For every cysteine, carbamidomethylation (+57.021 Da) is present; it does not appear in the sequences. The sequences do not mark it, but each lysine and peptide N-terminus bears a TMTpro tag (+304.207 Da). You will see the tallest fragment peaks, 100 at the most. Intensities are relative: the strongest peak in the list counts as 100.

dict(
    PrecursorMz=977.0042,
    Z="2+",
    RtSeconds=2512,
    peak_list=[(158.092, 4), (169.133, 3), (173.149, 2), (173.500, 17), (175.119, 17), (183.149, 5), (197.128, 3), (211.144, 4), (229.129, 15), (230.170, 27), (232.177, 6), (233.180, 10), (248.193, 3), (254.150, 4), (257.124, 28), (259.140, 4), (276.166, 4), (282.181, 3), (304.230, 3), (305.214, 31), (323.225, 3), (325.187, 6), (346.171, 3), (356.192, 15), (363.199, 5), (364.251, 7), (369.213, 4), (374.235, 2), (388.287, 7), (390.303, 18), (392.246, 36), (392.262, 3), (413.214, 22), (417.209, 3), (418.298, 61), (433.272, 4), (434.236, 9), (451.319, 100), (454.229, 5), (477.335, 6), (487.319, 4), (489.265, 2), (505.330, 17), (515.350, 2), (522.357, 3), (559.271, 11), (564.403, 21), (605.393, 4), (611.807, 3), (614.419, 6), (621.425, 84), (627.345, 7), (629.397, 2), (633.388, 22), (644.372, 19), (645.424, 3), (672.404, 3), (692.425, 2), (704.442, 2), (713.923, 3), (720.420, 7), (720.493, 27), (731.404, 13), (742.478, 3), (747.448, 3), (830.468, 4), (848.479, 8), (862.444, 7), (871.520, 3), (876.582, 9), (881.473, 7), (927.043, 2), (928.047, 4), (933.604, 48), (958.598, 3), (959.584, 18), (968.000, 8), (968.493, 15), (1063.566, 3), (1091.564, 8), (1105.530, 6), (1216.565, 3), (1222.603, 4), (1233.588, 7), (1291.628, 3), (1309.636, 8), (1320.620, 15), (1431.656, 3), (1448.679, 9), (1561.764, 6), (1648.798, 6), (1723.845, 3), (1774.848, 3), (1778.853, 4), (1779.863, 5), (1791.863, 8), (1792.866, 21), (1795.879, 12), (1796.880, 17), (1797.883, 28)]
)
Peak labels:
175.119 y1 +R
276.166 y2 +T
363.199 y3 +S
434.236 y4 +A
644.372 y6 +PL
731.404 y7 +S
862.444 y8 +M
1105.530 y10 +EN
1233.588 y11 +Q
1320.620 y12 +S
1448.679 y13 +Q
1561.764 y14 +L
392.246 b1 +S
505.330 b2 +L
633.388 b3 +Q
720.420 b4 +S
848.479 b5 +Q
1091.564 b7 +EN
1222.603 b8 +M
1309.636 b9 +S
158.092 y1-NH3
259.140 y2-NH3
346.171 y3-NH3
417.209 y4-NH3
627.345 y6-NH3
1216.565 y11-NH3
1431.656 y13-NH3
487.319 b2-H2O
830.468 b5-H2O
1291.628 b9-H2O
364.251 a1
477.335 a2
605.393 a3
692.425 a4
1063.566 a7
968.000 precursor-H2O(2+)
968.493 precursor-NH3(2+)
282.181 int(PLA)
369.213 int(SPLA)
305.214 cleaved tag
Best hit: SLQSQENMSPLASTR (confidence 99%)
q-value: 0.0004
Neutral mass: 1951.994 Da

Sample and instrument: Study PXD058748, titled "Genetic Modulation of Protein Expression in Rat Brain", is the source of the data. The sample was sourced from Rattus norvegicus. The sample: material: whole brain. Protease: trypsin. Spectra were recorded on Orbitrap Fusion using HCD fragmentation.